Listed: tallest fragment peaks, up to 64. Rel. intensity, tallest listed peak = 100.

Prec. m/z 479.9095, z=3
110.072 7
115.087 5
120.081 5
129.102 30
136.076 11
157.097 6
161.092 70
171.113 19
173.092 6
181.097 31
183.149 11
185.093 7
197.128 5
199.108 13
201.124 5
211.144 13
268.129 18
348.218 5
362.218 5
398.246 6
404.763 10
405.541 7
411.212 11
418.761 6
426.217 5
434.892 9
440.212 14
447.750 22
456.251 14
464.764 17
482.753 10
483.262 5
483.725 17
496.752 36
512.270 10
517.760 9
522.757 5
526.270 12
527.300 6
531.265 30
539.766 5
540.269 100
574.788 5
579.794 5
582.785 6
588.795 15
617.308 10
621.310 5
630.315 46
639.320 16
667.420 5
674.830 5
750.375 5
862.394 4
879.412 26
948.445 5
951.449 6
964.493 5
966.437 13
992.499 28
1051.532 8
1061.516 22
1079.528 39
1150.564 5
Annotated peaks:
161.092 → y2 +AA
750.375 → b6
879.412 → b7 +E
440.212 → b7^2
992.499 → b8 +L
496.752 → b8^2
1079.528 → b9 +S
540.269 → b9^2
588.795 → b10^2 +P
639.320 → b11^2 +T
862.394 → b7-NH3
1061.516 → b9-H2O
531.265 → b9-H2O^2
579.794 → b10-H2O^2
630.315 → b11-H2O^2
1051.532 → a9
157.097 → SP-CO internal
171.113 → PT-CO internal
173.092 → TA internal
181.097 → PT-H2O internal
185.093 → SP internal
199.108 → PT internal
201.124 → LS internal
136.076 → Y immonium
Call: KMRNGYELSPTAA (prob. 0.99)
Cleavages seen: 6 of 12 | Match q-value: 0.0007 | Source protein: Proteasome subunit beta type-2 (PSMB2, P49721) | Protein positions: 68-80 | Species: Homo sapiens | Residues whose order the peaks leave open: K1-Y6

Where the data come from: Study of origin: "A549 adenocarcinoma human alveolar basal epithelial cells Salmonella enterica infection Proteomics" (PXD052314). Species listed for the study: Escherichia coli and Homo sapiens. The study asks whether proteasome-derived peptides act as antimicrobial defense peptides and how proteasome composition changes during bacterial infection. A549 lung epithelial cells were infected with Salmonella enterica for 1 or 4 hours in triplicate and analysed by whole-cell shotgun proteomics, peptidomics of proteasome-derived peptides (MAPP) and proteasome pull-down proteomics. Experimental condition: strain: A549; material: cells. Sample preparation did not include digestion with a protease. Fragmentation was carried out by HCD, with Orbitrap Exploris 480 as the instrument.